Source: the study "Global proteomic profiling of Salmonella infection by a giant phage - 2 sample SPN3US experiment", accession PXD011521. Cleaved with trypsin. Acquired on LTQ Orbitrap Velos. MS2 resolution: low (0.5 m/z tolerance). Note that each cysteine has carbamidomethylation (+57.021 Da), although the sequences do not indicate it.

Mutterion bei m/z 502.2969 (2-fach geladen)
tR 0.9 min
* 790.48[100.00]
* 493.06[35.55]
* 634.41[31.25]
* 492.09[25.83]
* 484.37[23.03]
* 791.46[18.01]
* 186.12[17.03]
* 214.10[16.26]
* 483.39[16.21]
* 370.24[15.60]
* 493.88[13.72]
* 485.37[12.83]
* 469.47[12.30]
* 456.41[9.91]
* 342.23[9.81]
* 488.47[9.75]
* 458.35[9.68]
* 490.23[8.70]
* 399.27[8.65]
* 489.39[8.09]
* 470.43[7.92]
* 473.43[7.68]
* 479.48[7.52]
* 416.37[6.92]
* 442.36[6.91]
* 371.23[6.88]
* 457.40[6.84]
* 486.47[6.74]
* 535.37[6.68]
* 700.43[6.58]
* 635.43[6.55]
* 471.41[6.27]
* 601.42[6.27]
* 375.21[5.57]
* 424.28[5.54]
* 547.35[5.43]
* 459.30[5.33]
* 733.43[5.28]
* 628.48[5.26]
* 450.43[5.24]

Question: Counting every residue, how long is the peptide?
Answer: 9 residues.

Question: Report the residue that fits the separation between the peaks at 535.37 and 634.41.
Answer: The step is 99.04; valine (V) has residue mass 99.07 and matches it.

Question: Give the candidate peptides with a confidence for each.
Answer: NVGVVQFIK [0.98]

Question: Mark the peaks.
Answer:
186.12	a2
214.10	b2
342.23	a4
370.24	b4
493.06	parent-H2O++
535.37	y4
634.41	y5
635.43	y5 isotope
733.43	y6
790.48	y7
791.46	y7 isotope

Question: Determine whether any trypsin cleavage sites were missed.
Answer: Missed cleavages: none.